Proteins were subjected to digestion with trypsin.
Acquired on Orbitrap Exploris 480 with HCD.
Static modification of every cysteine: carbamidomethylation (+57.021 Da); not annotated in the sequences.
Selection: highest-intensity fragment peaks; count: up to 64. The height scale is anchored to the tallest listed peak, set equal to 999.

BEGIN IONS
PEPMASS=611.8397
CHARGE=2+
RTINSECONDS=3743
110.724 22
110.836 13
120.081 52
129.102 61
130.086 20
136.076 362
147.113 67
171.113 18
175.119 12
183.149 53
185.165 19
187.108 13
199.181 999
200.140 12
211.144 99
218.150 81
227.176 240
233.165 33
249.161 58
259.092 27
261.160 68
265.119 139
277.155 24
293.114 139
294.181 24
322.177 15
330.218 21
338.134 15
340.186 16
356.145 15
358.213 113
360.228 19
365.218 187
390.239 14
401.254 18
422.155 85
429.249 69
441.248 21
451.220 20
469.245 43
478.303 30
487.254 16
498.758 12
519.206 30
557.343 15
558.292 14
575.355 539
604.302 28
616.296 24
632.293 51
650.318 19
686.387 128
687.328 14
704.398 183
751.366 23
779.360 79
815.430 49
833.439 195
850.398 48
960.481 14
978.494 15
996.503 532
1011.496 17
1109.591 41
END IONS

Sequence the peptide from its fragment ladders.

For precursor m/z 611.8397 and charge 2+: neutral mass 1221.665 Da.

y series, C-terminal residue first, counted from water plus a proton (19.018):
y1 147.113: +128.095 = K
y2 218.150: +71.037 = A
y3 365.218: +147.068 = F
y4 478.303: +113.085 = L/I
y5 575.355: +97.052 = P
y6 704.398: +129.043 = E
y7 833.439: +129.041 = E
y8 996.503: +163.064 = Y
y9 1109.591: +113.088 = L/I
Whole peptide (MH+) minus the last y ion: 113.08 = L/I

b series read N-terminus first; origin at a proton (1.007):
b2 227.176: +226.169 = perhaps L/I + L/I
b3 390.239: +163.063 = Y

For the matched peptide, LIYEEPLFAK, the calculated mass is 1221.665 Da. The steps do not tell L from I, so the letters chosen there are not shown by the ladders.

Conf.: very high, 99%
Fragment ions: 120.081: F immonium; 129.102: y1-H2O; 130.086: y1-NH3; 136.076: Y immonium; 147.113: y1; 183.149: internal PL-CO; 199.181: a2; 200.140: y2-H2O; 211.144: internal PL; 218.150: y2; 227.176: b2; 233.165: internal LF-CO; 249.161: internal IY-CO; 259.092: internal EE; 261.160: internal LF; 265.119: internal YE-CO; 277.155: internal IY; 293.114: internal YE; 322.177: internal EPL-H2O; 338.134: internal EEP-H2O; 340.186: internal EPL; 356.145: internal EEP; 358.213: internal PLF; 365.218: y3; 390.239: b3; 422.155: internal YEE; 429.249: internal PLFA; 478.303: y4; 487.254: internal EPLF; 498.758: y8^2+; 519.206: internal YEEP; 575.355: y5; 686.387: y6-H2O; 704.398: y6; 815.430: y7-H2O; 833.439: y7; 978.494: y8-H2O; 996.503: y8; 1109.591: y9